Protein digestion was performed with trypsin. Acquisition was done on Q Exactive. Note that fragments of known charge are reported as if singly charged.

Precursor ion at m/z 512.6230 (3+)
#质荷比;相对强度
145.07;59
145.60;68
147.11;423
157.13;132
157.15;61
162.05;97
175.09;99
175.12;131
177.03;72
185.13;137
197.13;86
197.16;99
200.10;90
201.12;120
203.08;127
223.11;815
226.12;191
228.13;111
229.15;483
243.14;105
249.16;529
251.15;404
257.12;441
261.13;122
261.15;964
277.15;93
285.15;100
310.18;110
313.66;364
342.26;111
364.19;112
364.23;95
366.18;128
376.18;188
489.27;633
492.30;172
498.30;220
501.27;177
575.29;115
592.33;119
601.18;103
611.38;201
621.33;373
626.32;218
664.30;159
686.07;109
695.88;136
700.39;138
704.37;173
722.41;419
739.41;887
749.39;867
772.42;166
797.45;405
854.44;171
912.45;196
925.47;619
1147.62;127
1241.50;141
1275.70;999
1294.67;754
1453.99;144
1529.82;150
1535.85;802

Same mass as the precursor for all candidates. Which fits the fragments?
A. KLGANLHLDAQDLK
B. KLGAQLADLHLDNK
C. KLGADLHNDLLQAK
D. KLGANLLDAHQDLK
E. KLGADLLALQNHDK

B
A count of matched b and y ions gives 3 for A, 15 for B, 4 for C, 3 for D and 6 for E.

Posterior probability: 99%
Peaks accounted for:
147.11,y1
157.13,int LA-CO
185.13,int LA
200.10,int AQ
243.14,y2-H2O
251.15,int LH
257.12,int GAQ
261.15,y2
313.66,y5++
364.23,int LHL
376.18,y3
489.27,y4
498.30,b5
575.29,y10-NH3++
611.38,b6
626.32,y5
695.88,y13-NH3++
704.37,y13++
739.41,y6
797.45,b8
854.44,y7
925.47,y8
1275.70,b12
1294.67,y12
1535.85,precursor